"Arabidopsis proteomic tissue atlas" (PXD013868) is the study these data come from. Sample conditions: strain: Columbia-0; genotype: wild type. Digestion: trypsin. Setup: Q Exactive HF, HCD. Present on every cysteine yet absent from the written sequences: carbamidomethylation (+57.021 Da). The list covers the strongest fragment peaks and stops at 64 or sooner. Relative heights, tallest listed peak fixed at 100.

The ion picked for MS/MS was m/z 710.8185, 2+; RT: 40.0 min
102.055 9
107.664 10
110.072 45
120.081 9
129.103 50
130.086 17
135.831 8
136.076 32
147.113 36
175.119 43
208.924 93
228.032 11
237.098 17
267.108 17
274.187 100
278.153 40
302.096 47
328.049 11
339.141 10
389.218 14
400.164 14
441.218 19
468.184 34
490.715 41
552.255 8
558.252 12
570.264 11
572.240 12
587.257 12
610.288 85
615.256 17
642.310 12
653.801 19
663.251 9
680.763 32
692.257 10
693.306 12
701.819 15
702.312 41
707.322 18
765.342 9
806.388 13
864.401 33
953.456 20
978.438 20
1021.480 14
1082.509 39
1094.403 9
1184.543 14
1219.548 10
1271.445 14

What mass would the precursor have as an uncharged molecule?
First m/z − 1.00728, then × 2: 1419.622 Da.

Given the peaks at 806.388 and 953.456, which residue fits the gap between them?
With a residue mass of 147.068, phenylalanine (F) matches the gap of 147.068.

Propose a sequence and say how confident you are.
NSHEFVHEYMK
Certainty: very strong

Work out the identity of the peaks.
mz,ion
147.113,y1+
278.153,y2+
441.218,y3+
570.264,y4+
707.322,y5+
806.388,y6+
953.456,y7+
1082.509,y8+
1219.548,y9+
610.288,y9++
653.801,y10++
339.141,b3+
468.184,b4+
615.256,b5+
490.715,b8++
572.240,b9++
129.103,y1-H2O+
130.086,y1-NH3+
552.255,y4-H2O+
587.257,a5+
701.819,precursor-H2O++
702.312,precursor-NH3++
267.108,int HE
102.055,imm(E)
110.072,imm(H)
120.081,imm(F)
136.076,imm(Y)